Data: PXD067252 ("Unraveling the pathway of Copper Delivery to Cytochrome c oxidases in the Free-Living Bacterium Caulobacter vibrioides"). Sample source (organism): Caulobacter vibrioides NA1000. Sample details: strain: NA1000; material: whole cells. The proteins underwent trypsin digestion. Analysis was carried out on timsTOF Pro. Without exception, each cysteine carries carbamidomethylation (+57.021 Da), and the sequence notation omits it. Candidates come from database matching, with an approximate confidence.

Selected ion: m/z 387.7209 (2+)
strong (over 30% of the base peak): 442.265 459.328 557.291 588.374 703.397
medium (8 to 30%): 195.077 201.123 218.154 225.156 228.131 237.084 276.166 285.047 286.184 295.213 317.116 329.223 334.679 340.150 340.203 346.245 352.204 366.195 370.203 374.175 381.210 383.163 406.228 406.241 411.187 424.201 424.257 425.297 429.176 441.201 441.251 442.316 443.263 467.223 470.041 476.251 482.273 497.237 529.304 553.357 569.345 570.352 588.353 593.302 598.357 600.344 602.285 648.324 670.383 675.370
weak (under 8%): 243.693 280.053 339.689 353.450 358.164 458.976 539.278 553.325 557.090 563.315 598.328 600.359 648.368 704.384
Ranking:
1) ADELKAK 95%
Molecular formula: C33H59N9O12
Explained intensity: 44%
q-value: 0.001
Protein match: Glutathione-dependent peroxiredoxin (CCNA_03505, A0A0H3CD91)
Annotation: [(218.154, "y2"), (346.245, "y3"), (459.328, "y4"), (588.374, "y5"), (703.397, "y6"), (352.204, "y6 2+"), (557.291, "b5"), (201.123, "y2-NH3"), (329.223, "y3-NH3"), (570.352, "y5-H2O"), (411.187, "b4-H2O"), (539.278, "b5-H2O"), (340.150, "internal DEL-H2O"), (358.164, "internal DEL"), (442.265, "internal ELKA")]